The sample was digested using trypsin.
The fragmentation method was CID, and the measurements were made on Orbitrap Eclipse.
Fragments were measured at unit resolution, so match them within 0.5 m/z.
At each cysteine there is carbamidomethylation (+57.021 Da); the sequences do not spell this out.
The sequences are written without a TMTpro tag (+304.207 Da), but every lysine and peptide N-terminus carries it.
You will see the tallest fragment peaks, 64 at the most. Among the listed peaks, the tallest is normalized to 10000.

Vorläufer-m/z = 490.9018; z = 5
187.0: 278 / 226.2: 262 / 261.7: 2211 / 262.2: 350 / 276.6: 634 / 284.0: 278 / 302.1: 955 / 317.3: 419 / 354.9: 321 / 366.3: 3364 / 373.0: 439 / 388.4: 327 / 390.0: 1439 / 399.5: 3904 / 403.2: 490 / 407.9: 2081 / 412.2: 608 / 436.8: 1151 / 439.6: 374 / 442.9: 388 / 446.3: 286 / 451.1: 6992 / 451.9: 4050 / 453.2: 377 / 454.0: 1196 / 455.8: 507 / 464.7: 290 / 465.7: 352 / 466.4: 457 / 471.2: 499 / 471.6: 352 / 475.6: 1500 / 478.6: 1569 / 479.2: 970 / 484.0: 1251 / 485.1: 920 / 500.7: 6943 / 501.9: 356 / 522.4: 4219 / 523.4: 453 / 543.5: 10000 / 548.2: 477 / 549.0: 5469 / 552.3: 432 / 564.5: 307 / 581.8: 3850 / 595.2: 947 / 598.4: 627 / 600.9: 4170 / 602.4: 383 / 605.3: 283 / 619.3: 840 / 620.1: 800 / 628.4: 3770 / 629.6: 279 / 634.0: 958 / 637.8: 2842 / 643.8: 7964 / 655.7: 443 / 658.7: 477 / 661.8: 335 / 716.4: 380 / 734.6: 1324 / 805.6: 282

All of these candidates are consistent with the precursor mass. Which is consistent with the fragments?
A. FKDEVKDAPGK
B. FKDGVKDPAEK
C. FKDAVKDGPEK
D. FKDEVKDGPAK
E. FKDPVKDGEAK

E, i.e. FKDPVKDGEAK. Per candidate, the matched b and y ions number 10 for A, 9 for B, 8 for C, 13 for D and 17 for E.

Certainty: 99%
Peak annotations: 261.7 -> y2²⁺, 412.2 -> y5²⁺, 451.1 -> y1, 522.4 -> y2, 523.4 -> y2 13C, 543.5 -> b6³⁺, 549.0 -> b4²⁺, 581.8 -> b7³⁺, 598.4 -> b5²⁺, 600.9 -> b8³⁺, 619.3 -> y6-H2O²⁺, 628.4 -> y6²⁺, 643.8 -> b9³⁺